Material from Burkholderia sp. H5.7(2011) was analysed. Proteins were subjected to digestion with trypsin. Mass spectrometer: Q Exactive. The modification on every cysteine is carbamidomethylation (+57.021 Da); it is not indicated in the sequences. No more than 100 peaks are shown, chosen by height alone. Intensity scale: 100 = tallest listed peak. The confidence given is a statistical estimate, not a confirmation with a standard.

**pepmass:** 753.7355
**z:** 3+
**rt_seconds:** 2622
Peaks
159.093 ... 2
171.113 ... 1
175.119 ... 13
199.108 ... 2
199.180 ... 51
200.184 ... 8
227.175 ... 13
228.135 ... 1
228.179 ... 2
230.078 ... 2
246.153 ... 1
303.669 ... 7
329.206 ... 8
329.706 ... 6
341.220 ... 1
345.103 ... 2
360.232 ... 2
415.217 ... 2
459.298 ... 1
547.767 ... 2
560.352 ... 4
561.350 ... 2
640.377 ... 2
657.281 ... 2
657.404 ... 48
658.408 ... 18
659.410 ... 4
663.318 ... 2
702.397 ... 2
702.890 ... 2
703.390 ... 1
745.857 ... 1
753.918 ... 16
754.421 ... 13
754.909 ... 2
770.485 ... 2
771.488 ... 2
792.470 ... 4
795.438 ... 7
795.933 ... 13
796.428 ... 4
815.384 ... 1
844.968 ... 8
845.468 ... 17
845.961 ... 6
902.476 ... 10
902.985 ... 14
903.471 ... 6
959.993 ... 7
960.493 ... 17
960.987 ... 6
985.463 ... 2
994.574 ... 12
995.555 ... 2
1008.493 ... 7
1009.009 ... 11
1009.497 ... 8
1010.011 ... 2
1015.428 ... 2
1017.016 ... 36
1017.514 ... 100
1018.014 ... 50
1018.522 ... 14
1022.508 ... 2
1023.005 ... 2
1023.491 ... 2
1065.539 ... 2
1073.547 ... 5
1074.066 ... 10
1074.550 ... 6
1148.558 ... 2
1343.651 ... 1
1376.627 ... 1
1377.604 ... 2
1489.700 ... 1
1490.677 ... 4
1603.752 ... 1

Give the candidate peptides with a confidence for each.
LINDDVWNRDTFIPTVGKR
Match confidence: 99%

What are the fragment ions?
159.093 imm. W, 171.113 int PT-CO, 175.119 y1, 199.108 int PT, 199.180 a2, 200.184 a2 isotope, 227.175 b2, 228.135 int IN, 228.179 b2 isotope, 230.078 int ND, 329.206 y6++, 329.706 y6++ isotope, 341.220 b3, 345.103 int NDD, 360.232 y3, 459.298 y4, 560.352 y5, 561.350 y5 isotope, 640.377 y6-NH3, 657.404 y6, 658.408 y6 isotope, 659.410 y6 2nd isotope, 663.318 b11-NH3++, 702.397 y12++, 770.485 y7, 771.488 y7 isotope, 795.438 y13++, 795.933 y13++ isotope, 796.428 y13++ 2nd isotope, 844.968 y14++, 845.468 y14++ isotope, 902.476 y15++, 902.985 y15++ isotope, 959.993 y16++, 1008.493 y17-NH3++, 1017.016 y17++, 1073.547 y18++, 1489.700 b12

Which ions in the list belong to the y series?
y1, y3, y4, y5, y6, y7, y12, y13, y14, y15, y16, y17 and y18.

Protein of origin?
Malate dehydrogenase (mdh, A0A2S8IG79, Burkholderia cepacia), residues 209 to 227; number of other genes with the same peptide: 1.

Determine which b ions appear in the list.
b2, b3 and b12.

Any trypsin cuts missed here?
Yes, 2; the enzyme did not cut after R9 and K18.